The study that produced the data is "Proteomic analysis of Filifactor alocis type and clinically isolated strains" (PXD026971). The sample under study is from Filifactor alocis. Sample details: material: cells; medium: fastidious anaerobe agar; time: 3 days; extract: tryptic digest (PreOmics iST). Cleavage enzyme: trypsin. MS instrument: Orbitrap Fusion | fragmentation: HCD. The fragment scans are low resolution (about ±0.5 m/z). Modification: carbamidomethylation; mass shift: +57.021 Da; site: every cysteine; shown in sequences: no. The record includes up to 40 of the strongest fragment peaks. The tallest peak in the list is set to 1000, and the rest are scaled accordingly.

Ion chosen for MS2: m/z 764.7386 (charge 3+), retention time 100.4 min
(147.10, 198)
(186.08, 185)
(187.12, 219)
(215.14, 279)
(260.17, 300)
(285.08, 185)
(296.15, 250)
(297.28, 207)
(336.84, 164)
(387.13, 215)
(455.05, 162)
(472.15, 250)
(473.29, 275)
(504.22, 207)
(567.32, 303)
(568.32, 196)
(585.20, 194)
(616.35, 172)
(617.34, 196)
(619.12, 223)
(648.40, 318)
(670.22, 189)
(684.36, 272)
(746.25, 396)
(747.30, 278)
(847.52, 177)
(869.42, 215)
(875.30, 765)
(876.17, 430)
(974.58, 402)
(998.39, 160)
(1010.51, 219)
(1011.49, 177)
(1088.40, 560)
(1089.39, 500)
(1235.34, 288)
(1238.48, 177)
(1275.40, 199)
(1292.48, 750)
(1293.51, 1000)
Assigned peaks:
m/z 147.10: y1
m/z 187.12: a2
m/z 215.14: b2
m/z 260.17: y2
m/z 296.15: b3-H2O
m/z 336.84: b7(2+)
m/z 472.15: b5
m/z 504.22: y4
m/z 567.32: b6-H2O
m/z 585.20: b6
m/z 617.34: y5
m/z 746.25: y6
m/z 869.42: b9-H2O
m/z 875.30: y7
m/z 876.17: y7 iso1
m/z 974.58: y8
m/z 1088.40: y9
m/z 1235.34: y10
m/z 1275.40: y11-NH3
m/z 1292.48: y11
ID: LTVSAISNTIGFNVEEIEDIK
Chance of being right: 0.99
Alternative assignments: none
Formula: C101H166N24O36
Calculated monoisotopic mass: 2291.1897 Da
Matched intensity: 55%
From protein: Anti-sigma B factor (HMPREF0389_01179, D6GSU2)
Residues: 28-48
Stretches of unproven order: L1-T2, V3-A5, N8-I10, E18-D19